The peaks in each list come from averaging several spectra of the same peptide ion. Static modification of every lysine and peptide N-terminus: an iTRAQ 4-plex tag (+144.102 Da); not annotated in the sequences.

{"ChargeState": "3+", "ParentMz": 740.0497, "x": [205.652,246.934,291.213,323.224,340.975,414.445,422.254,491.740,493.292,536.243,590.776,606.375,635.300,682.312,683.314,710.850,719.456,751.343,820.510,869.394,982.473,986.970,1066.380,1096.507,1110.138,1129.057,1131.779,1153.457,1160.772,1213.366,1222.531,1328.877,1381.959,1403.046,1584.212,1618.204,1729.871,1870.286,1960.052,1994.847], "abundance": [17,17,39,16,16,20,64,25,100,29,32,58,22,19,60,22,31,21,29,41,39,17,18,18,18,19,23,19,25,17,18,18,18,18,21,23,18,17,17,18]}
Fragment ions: {"291.213": "y1 +K", "422.254": "y2 +M", "493.292": "y3 +A", "606.375": "y4 +L", "719.456": "y5 +L", "820.510": "y6 +T", "536.243": "b3 +DFE", "683.314": "b4 +F", "869.394": "b5 +W", "982.473": "b6 +L"}
Matches:
#1 DFEFWLSEAETLLAMK (prob. 99%)
Mods: only the fixed ones
Elemental formula: C98[13C]6H156N20[15N]2O29S
Calculated monoisotopic mass: 2217.1271 Da
Order not shown by the fragments: D1-E3, S7-E10

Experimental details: The sample analysed here came from Plasmodium falciparum. Fragmentation technique: HCD.